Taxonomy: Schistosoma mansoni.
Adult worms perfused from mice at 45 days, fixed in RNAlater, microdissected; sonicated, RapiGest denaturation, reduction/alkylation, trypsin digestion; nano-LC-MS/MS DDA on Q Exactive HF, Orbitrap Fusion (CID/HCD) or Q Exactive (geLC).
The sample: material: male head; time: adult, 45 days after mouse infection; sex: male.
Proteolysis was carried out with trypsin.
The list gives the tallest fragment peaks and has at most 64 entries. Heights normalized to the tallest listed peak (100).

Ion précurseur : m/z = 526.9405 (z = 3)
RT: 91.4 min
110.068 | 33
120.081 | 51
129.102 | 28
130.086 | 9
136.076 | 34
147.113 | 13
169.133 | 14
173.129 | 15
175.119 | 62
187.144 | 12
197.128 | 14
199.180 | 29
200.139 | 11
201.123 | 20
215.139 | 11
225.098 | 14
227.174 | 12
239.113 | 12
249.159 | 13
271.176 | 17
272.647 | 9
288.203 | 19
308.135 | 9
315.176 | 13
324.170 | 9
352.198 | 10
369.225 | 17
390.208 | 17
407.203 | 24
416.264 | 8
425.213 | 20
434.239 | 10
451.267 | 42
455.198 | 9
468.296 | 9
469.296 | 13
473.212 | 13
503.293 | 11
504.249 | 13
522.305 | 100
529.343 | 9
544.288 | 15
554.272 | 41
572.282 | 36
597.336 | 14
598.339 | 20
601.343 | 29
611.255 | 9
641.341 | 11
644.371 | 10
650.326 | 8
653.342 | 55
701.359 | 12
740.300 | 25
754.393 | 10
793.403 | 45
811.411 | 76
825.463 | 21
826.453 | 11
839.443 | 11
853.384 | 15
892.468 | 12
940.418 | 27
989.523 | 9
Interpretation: VSHTFPVGTMAYIR (very strong)
Calculated mass: 1577.8024 Da | Error: -1.7 ppm | Matched intensity: 57% | Backbone bonds with an ion: 10 of 13 | Precursor neutral mass: 1577.800 Da
Matched peaks: Imm-F = 120.081; Imm-Y = 136.076; int PV-CO = 169.133; y1 = 175.119; int PV = 197.128; int SH = 225.098; int HT = 239.113; y2-NH3 = 271.176; y2 = 288.203; b3 = 324.170; b4-H2O = 407.203; b4 = 425.213; y3-NH3 = 434.239; y3 = 451.267; int SHTF = 473.212; y4 = 522.305; a5 = 544.288; b5-H2O = 554.272; b5 = 572.282; y5 = 653.342; y6 = 754.393; y7-H2O = 793.403; y7 = 811.411; y8-H2O = 892.468; y9-H2O = 989.523